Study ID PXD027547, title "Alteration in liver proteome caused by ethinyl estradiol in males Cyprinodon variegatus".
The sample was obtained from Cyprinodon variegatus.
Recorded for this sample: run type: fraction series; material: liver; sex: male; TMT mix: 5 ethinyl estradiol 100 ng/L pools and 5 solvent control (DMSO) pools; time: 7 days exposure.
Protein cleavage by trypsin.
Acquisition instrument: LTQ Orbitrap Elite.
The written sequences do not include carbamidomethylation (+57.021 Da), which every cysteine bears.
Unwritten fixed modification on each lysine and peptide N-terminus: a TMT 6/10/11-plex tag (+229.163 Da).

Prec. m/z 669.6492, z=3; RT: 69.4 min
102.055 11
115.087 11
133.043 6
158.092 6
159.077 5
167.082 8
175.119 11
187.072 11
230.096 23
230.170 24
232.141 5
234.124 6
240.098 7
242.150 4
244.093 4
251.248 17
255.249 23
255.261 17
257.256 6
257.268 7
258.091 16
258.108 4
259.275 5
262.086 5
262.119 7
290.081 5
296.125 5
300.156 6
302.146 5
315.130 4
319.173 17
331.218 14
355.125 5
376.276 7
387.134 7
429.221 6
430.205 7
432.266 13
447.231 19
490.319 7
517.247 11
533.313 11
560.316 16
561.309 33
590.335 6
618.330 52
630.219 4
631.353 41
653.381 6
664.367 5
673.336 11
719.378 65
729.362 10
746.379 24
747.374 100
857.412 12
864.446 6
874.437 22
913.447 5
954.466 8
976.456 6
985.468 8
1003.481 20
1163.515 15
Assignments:
mz,ion
747.374,b5
719.378,a5
618.330,b4
631.353,y6
561.309,b3
230.170,tag ion
746.379,y7
230.096,int. PC-CO
874.437,y8
1003.481,y9
447.231,y4
319.173,y3
258.091,int. PC
560.316,y5
1163.515,y10
331.218,b1
432.266,b2
857.412,y8-NH3
175.119,y1
102.055,immonium E
187.072,int. EG
533.313,a3
729.362,b5-H2O
985.468,y9-H2O
387.134,int. EPC
430.205,y4-NH3
240.098,int. EQ-H2O
158.092,y1-NH3
429.221,y4-H2O
133.043,immonium C(cam)
300.156,int. DAL
590.335,a4
262.086,int. CE-CO
290.081,int. CE
232.141,y2
159.077,int. EG-CO
302.146,y3-NH3
630.219,int. PCEQD
258.108,int. EQ
244.093,int. QD
242.150,int. LQ
315.130,int. QDA
Best candidate: TTEGEPCEQDALQSGR
Confidence in the match: 0.99
Formula: C77[13C]4H132N23[15N]O33S
Monoisotopic mass: 2005.9214 Da
Error: +2.2 ppm
Intensity explained: 78%
Observed mass: 2005.926 Da
Residues the ladder does not order: none